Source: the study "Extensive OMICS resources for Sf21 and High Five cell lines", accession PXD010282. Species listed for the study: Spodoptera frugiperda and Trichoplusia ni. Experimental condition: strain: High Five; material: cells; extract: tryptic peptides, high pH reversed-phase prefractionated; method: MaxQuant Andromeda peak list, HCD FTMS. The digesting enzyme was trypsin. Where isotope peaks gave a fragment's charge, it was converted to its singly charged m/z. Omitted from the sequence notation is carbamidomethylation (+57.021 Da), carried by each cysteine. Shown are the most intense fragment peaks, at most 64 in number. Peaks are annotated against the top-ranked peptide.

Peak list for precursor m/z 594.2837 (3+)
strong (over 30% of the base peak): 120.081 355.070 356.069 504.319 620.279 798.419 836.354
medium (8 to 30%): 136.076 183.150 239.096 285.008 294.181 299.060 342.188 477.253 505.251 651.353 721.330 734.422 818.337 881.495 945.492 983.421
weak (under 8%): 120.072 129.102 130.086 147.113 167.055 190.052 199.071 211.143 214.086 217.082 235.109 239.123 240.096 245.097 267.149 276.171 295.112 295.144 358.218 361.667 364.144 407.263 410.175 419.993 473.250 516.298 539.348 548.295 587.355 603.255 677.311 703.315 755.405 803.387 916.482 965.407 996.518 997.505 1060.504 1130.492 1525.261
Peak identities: [(120.081, "immonium F"), (129.102, "y1-H2O"), (130.086, "y1-NH3"), (136.076, "immonium Y"), (147.113, "y1"), (183.150, "int PI-CO"), (199.071, "int DT-H2O"), (211.143, "int PI"), (217.082, "int DT"), (245.097, "int M(+15.99)P"), (267.149, "int FF-CO"), (276.171, "y2-H2O"), (294.181, "y2"), (295.112, "int FM(+15.99)"), (295.144, "int FF"), (342.188, "b3"), (407.263, "y3"), (473.250, "y7^2"), (477.253, "a4"), (504.319, "y4"), (505.251, "b4"), (587.355, "y5-CH4SO"), (603.255, "b5-NH3"), (620.279, "b5"), (651.353, "y5"), (703.315, "b6-H2O"), (721.330, "b6"), (734.422, "y6-CH4SO"), (798.419, "y6"), (818.337, "b7-H2O"), (836.354, "b7"), (881.495, "y7-CH4SO"), (945.492, "y7"), (965.407, "b8-H2O"), (983.421, "b8"), (996.518, "y8-CH4SO"), (1130.492, "b9")]
Top candidate: RANYDTDFFM(+15.99)PIFK - 0.99
Modified residues: oxidation on M10
Theoretical neutral mass: 1779.8290 Da
Intensity explained: 71%
Backbone bonds with an ion: 11 of 13
Order not fixed by the main ion series: R1-N3